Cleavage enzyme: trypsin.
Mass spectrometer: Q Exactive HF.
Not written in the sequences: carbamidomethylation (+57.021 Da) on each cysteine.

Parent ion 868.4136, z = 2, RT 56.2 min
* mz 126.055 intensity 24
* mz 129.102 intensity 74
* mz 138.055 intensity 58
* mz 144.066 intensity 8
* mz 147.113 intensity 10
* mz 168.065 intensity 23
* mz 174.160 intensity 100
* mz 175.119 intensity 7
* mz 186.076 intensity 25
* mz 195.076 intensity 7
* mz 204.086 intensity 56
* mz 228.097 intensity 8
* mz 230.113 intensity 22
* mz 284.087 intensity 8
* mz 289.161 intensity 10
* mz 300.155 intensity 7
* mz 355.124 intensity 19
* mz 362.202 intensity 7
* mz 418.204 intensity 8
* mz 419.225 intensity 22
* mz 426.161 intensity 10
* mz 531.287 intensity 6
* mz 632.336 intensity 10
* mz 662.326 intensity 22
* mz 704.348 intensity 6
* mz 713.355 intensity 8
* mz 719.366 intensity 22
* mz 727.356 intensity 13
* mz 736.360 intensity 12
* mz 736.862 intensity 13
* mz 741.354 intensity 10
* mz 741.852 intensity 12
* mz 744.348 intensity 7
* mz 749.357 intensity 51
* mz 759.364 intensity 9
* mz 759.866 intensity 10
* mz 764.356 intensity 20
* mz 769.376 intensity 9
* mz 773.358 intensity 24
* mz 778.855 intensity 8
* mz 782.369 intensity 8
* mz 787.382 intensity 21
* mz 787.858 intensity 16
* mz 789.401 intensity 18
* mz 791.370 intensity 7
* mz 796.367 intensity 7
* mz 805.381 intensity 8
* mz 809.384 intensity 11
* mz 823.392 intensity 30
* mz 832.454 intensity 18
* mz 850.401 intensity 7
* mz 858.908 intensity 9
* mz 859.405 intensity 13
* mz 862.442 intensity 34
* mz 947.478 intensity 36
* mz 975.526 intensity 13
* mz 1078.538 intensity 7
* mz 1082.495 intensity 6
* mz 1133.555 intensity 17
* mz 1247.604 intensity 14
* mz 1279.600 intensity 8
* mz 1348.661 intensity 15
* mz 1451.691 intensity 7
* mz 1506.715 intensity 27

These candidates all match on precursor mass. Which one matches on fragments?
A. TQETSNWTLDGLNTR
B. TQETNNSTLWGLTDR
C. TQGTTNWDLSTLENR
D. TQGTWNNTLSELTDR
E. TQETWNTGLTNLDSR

Choice C (TQGTTNWDLSTLENR). The b and y ions that match come to 3 for A, 3 for B, 12 for C, 4 for D and 3 for E.

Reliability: 99%
Fragment ions:
y1 175.119
b2 230.113
y2 289.161
y3 418.204
y4 531.287
y5 632.336
y6 719.366
y14-17^2 809.384
y7 832.454
parent-18^2 859.405
y8 947.478
y9 1133.555
y10 1247.604
y13 1506.715